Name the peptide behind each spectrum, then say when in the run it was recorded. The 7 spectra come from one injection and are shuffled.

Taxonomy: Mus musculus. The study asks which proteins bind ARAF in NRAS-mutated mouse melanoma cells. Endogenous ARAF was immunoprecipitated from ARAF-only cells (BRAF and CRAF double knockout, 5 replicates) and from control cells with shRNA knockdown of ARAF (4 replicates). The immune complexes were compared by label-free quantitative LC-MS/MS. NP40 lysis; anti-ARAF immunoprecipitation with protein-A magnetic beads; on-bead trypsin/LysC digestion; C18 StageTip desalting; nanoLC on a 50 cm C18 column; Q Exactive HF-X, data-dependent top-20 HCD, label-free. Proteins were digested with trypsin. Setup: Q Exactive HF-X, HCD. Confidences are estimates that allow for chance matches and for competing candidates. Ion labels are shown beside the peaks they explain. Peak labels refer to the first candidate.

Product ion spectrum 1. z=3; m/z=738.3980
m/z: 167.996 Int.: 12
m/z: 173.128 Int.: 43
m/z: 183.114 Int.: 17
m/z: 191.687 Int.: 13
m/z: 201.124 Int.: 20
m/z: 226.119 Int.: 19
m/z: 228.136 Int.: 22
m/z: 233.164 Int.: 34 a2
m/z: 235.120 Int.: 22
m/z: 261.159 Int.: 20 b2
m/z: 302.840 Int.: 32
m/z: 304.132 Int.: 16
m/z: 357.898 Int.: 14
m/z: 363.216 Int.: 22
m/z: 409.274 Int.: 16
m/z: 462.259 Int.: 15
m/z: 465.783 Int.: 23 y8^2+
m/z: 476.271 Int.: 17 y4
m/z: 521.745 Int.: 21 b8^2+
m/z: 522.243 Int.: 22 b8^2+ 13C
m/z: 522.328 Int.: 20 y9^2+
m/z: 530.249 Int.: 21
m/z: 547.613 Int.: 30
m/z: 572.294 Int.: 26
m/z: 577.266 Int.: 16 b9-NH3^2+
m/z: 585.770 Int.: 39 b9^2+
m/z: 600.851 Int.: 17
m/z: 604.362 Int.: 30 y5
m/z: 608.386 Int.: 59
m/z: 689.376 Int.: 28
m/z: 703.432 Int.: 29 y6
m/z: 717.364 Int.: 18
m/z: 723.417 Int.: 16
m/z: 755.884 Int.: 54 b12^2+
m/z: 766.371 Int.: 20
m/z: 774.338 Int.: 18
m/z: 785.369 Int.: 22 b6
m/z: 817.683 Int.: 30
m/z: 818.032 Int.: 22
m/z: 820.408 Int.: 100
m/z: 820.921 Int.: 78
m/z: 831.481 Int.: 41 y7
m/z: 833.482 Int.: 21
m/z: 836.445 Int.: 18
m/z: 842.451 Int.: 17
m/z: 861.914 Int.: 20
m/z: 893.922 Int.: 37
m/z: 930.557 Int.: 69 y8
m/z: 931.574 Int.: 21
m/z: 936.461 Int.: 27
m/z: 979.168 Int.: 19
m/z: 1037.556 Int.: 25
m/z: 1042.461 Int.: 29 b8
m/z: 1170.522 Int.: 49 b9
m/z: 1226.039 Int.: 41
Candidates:
- FLQHMQQEQIVQVKELSK (prob. 99%)
RT: 49.5 min

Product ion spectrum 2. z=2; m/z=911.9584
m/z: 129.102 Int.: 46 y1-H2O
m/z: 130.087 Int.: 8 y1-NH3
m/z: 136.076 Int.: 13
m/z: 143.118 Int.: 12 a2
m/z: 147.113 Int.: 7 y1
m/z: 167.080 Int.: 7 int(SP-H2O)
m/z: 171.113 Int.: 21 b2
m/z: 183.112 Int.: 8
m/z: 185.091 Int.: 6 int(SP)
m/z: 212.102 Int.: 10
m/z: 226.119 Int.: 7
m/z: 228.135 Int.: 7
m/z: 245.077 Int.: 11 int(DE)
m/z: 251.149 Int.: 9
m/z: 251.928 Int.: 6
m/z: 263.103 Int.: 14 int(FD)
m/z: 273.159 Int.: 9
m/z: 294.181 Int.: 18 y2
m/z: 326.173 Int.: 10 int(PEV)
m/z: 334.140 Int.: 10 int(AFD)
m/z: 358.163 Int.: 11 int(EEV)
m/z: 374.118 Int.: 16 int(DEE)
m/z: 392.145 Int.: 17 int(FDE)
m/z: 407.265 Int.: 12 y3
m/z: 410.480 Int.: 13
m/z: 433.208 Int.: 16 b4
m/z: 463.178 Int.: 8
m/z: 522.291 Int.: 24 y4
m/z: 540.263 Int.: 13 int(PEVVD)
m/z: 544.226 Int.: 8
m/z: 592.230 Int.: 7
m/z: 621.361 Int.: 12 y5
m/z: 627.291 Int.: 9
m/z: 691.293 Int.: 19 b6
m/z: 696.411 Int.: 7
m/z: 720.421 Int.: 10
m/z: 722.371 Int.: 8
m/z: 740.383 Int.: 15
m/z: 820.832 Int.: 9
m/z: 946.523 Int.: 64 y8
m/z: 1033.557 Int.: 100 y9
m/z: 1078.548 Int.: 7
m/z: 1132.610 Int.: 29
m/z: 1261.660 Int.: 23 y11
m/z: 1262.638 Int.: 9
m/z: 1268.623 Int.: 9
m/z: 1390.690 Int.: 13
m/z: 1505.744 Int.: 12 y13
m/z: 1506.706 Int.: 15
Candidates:
- VAFDEEVSPEVVDIFK (prob. 99%)
RT: 90.1 min

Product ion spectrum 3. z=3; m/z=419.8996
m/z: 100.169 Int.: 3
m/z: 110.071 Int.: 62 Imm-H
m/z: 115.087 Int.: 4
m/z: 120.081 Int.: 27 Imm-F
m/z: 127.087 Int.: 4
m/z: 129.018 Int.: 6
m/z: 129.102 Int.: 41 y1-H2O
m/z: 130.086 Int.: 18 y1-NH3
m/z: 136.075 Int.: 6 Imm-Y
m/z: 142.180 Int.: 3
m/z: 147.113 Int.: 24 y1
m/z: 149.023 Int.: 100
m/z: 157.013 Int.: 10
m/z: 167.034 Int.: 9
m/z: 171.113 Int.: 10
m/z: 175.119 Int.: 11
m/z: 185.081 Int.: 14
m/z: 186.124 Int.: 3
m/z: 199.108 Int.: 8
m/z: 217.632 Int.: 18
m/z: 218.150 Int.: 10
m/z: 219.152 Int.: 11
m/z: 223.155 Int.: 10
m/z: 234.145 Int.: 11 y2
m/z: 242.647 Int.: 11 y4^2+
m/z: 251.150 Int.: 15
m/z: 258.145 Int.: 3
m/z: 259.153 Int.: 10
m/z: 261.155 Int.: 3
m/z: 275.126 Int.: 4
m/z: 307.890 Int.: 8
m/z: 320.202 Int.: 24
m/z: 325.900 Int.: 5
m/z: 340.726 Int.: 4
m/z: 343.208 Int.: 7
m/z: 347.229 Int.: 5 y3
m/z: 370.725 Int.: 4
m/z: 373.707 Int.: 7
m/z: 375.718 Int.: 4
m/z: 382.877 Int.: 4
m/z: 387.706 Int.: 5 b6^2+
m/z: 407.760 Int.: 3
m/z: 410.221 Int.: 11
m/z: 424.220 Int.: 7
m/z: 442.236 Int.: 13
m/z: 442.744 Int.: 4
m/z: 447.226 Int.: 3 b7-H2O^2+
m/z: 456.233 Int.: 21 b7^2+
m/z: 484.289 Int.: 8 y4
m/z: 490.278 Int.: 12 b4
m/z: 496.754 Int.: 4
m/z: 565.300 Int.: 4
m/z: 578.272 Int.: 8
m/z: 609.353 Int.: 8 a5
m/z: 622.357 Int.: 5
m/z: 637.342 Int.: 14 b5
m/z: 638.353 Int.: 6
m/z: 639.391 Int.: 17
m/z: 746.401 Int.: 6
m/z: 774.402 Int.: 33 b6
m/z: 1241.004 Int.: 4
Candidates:
- YRGLFHHISK (prob. 99%)
RT: 22.9 min

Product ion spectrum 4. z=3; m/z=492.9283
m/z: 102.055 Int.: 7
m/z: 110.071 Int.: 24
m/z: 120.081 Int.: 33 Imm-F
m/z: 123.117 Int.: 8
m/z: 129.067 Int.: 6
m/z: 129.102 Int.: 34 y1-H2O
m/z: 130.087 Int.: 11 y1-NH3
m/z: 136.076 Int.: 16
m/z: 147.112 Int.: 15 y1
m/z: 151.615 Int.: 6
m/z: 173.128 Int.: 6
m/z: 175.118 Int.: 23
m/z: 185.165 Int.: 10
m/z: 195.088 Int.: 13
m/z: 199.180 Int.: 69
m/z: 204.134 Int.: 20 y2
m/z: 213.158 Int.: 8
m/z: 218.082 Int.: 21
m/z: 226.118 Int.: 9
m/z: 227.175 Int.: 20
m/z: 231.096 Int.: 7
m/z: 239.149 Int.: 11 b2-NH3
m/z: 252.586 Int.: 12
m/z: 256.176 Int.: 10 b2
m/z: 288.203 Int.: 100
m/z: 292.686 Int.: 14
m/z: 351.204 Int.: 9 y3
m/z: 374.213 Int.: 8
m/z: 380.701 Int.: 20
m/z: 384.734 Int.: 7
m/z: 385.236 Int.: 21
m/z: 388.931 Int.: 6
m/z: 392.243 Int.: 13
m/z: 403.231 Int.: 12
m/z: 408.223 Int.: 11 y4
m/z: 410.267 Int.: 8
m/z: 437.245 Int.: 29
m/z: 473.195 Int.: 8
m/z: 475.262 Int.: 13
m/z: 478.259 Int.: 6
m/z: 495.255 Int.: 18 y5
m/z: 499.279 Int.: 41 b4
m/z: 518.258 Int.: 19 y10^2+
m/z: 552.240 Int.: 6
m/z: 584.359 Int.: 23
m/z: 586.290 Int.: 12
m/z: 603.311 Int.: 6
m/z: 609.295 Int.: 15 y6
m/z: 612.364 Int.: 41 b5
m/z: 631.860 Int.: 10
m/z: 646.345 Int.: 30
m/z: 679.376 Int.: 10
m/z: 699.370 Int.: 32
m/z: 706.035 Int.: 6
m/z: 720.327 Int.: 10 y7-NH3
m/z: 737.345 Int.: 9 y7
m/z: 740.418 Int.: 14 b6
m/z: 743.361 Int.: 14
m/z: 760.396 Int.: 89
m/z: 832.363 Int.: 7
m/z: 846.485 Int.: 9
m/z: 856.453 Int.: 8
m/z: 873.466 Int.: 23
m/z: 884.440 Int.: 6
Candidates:
- VRWGIQQNSGFGK (prob. 99%)
RT: 42.9 min

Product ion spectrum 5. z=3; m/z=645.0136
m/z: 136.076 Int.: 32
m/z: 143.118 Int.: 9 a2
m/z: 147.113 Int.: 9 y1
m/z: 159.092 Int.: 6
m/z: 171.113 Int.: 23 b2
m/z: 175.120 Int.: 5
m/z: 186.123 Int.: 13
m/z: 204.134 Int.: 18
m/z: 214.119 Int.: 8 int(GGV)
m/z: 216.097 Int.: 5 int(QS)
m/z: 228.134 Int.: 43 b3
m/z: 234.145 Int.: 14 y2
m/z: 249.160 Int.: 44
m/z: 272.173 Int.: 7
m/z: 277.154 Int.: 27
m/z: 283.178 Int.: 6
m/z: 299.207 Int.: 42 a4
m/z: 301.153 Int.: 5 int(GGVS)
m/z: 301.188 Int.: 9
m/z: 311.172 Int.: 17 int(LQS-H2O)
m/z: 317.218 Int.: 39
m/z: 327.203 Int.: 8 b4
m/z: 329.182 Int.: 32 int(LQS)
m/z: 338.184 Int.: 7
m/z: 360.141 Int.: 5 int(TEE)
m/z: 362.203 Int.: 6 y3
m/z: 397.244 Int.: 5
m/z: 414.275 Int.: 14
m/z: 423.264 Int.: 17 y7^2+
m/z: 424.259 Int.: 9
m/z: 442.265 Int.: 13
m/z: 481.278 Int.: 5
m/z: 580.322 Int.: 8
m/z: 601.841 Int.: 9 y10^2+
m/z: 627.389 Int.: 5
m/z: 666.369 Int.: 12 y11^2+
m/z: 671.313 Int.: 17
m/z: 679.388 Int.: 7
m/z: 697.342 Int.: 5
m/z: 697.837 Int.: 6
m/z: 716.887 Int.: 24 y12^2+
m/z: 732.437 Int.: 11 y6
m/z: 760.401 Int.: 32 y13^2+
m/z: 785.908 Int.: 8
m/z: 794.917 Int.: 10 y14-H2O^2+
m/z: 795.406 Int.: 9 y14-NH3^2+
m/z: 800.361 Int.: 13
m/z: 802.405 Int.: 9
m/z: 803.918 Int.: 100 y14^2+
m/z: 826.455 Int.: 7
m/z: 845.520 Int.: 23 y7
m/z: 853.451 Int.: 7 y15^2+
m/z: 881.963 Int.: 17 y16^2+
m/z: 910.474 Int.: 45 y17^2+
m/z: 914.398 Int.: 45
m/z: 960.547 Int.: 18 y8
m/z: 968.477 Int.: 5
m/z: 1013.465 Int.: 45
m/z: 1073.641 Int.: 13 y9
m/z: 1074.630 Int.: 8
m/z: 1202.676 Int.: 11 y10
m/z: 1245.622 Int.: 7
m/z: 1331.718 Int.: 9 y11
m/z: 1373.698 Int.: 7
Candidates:
- LGGVSSTEELDIRTLQSK (prob. 99%)
RT: 56.7 min

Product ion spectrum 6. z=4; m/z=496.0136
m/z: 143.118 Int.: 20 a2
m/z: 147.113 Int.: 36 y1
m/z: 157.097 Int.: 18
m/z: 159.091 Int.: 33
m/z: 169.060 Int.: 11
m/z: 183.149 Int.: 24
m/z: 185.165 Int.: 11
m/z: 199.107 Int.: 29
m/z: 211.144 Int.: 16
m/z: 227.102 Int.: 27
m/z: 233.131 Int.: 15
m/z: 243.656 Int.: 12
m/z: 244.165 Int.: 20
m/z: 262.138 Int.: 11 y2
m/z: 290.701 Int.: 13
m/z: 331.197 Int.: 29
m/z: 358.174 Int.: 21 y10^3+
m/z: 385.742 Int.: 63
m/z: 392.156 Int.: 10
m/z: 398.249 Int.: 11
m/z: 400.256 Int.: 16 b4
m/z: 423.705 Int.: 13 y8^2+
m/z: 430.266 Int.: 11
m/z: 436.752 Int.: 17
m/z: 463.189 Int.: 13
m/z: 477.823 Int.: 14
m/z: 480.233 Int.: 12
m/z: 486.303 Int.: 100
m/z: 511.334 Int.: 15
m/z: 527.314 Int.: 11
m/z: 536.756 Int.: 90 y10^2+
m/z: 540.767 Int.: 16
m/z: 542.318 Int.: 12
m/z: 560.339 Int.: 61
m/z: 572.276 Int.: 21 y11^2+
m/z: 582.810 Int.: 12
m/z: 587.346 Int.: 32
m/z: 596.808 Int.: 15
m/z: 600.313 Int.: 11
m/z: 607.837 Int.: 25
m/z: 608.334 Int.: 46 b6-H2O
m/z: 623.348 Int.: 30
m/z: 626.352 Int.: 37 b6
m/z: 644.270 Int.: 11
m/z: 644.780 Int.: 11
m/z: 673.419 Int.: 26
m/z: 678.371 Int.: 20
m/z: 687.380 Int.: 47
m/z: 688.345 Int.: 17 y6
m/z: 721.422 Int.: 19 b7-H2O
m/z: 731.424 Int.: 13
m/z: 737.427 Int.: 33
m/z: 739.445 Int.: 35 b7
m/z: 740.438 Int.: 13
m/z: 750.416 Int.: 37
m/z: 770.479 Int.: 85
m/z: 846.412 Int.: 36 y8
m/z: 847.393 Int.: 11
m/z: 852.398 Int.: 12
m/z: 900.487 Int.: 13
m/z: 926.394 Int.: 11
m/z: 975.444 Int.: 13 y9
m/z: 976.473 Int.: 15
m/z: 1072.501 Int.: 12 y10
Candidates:
- GIKTPEIVAPESAHAAFDK (prob. 99%)
Probable second peptide in the scan: LQRLPEYTPRTL (3+), giving b3 398.249, y4 486.303, b4 511.334, b6 737.427, y6 750.416
RT: 48.9 min

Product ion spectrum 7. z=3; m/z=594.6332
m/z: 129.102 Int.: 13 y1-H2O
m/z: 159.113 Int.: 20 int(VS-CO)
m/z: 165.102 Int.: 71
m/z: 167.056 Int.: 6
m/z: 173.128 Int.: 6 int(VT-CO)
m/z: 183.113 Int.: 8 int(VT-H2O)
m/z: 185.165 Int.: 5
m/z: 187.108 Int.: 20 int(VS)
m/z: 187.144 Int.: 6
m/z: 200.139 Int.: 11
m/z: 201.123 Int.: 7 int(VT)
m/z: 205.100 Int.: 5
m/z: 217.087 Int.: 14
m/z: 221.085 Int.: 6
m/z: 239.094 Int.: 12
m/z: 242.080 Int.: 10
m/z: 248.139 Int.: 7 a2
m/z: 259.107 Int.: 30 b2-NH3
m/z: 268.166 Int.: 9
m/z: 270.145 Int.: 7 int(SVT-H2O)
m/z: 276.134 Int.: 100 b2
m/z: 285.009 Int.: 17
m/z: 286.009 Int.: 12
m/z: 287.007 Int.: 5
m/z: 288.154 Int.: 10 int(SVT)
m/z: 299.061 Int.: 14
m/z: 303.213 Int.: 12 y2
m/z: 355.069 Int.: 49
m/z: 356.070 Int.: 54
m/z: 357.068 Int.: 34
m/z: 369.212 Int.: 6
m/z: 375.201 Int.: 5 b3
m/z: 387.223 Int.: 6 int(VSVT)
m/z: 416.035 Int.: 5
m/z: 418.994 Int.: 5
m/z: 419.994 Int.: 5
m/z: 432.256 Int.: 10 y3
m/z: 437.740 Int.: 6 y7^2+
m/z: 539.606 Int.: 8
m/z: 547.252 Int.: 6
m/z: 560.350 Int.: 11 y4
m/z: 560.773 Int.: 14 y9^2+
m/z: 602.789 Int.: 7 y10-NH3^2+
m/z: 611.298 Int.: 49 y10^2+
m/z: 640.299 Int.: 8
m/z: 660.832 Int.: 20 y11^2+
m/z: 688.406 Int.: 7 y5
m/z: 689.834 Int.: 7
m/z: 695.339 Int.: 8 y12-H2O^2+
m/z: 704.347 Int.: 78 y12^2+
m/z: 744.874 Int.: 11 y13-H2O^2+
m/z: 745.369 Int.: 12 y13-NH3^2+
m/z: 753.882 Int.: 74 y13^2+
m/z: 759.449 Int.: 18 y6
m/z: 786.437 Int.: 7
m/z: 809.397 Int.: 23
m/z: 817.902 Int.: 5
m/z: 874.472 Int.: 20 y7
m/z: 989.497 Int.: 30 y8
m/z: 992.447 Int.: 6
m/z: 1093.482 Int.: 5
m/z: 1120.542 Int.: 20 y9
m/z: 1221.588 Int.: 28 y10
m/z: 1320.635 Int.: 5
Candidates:
- FQVSVTMDDAQKERK (prob. 99%)
RT: 37.6 min